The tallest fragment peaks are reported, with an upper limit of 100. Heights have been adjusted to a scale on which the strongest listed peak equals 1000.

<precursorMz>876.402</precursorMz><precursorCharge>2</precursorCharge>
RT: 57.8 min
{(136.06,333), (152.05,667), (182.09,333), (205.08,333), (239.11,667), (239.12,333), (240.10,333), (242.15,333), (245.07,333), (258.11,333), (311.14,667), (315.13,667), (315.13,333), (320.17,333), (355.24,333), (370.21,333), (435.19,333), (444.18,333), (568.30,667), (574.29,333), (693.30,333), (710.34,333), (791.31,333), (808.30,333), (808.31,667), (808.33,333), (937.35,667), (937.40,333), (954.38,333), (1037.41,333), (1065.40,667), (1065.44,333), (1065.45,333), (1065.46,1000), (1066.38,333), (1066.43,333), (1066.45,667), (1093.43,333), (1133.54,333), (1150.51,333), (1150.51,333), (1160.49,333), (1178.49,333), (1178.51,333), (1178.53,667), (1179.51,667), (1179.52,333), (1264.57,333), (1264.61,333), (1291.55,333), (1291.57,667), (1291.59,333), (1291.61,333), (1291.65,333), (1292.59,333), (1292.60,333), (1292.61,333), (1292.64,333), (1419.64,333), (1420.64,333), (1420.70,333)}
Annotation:
205.08,y2 +AD
574.29,y5 +LQQ
320.17,b2 +RY
435.19,b3 +D
693.30,b5 +EE
808.31,b6 +D
937.35,b7 +E
1065.40,b8 +Q
1178.49,b9 +L
1291.57,b10 +L
1419.64,b11 +Q
710.34,b11 2+
315.13,y3-H2O
444.18,y4-NH3
1160.49,b9-H2O
1037.41,a8
1420.64,b11 isotope
Matches:
1. RYDEEDEQLLQQAD 99%
Mods: none
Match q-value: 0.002
Protein match: Eukaryotic translation initiation factor 3 subunit B (CHLRE_03g190100v5, A8IRV6)
Residues: 639-652
Taxon: Chlamydomonas reinhardtii
Stretches of unproven order: R1-Y2, A13-D14

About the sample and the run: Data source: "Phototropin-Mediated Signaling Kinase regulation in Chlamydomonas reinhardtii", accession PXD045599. The sample originates from Chlamydomonas reinhardtii. Protease for the digest: trypsin. Which instrument? TripleTOF 5600.